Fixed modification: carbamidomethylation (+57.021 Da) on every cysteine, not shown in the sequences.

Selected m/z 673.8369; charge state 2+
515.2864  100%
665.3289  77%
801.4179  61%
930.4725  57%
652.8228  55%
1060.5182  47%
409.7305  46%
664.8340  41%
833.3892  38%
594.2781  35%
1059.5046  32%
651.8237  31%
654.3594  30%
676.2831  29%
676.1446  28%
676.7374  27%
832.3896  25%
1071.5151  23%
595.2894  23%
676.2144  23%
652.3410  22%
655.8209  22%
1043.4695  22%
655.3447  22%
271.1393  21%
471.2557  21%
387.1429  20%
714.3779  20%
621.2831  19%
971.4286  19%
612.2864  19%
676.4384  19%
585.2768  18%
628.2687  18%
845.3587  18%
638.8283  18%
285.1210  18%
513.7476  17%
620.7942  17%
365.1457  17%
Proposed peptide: AAQEEFRPAATR
Reliability: 80%
Runners-up: anything else, probability 20%
Matched peaks: 271.1393 b3+, 409.7305 y7++, 515.2864 y5+, 594.2781 y10-NH3++, 654.3594 y6-NH3+, 664.8340 p-H2O++, 665.3289 p-NH3++, 676.2831 b6+, 801.4179 y7-NH3+, 832.3896 b7+, 930.4725 y8-NH3+, 1059.5046 y9-NH3+, 1071.5151 b10+

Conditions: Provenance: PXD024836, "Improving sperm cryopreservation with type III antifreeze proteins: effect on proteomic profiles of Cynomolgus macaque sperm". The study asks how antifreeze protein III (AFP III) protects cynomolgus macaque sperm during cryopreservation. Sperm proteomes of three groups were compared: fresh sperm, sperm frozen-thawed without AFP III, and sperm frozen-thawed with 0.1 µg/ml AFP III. Sample details: organism: Macaca fascicularis; material: sperm. Enzyme: trypsin. Measured on timsTOF Pro.